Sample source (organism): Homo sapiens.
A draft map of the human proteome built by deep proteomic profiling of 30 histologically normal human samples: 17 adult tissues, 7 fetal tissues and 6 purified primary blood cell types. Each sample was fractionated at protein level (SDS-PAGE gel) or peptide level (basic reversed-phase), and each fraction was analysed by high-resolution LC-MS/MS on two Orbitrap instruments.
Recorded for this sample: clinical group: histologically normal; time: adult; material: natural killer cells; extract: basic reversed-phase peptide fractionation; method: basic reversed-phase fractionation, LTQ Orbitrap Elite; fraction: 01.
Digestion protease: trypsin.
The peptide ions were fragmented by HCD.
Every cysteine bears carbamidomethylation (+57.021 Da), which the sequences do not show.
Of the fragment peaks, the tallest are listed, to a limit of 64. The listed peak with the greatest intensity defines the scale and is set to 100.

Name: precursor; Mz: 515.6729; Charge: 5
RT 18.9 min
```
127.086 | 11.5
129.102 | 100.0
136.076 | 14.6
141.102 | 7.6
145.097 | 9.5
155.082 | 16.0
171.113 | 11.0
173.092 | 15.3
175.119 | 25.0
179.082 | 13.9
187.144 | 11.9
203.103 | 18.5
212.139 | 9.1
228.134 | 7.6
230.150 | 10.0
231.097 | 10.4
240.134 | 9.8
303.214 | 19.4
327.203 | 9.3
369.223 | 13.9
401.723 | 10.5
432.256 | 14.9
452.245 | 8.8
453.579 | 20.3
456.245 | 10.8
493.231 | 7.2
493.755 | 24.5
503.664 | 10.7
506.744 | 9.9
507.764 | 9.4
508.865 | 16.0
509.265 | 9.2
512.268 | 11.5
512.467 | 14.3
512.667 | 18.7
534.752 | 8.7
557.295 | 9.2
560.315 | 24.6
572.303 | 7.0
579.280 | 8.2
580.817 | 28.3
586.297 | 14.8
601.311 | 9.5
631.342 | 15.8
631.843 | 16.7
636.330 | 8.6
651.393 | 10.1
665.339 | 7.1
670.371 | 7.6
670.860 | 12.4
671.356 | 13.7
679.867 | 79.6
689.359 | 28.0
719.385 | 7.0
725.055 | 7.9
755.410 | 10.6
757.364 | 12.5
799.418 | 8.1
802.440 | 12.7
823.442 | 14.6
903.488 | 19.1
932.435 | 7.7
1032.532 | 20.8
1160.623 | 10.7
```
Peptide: [+43.0058]-KTETQEKNTLPTKETIEQEKR, probability 0.95
Molecular formula: C107H184N32O41; Error: -0.6 ppm; Bonds covered: 12 of 20; Protein match: Thymosin beta-10 (TMSB10, P63313); Measured neutral mass: 2573.328 Da
Peak labels: 175.12 y1+ | 203.10 internal-TE-CO | 212.14 internal-TK-H2O | 230.15 internal-TK | 231.10 internal-TE | 303.21 y2+ | 327.20 internal-PTK | 401.72 y6++ | 432.26 y3+ | 452.25 y7++ | 453.58 y11+++ | 456.25 internal-PTKE | 493.23 b8-NH3++ | 507.76 y8-H2O++ | 512.27 parent-NH3^5 | 512.47 parent-NH3^5 iso1 | 512.67 parent-NH3^5 iso2 | 557.30 internal-PTKET | 560.32 y4+ | 572.30 y9-NH3++ | 580.82 y9++ | 631.34 y10++ | 631.84 y10++ iso1 | 670.86 y11-H2O++ | 671.36 y11-H2O++ iso1 | 679.87 y11++ | 689.36 y5+ | 725.06 y18+++ | 802.44 y6+ | 903.49 y7+ | 1032.53 y8+ | 1160.62 y9+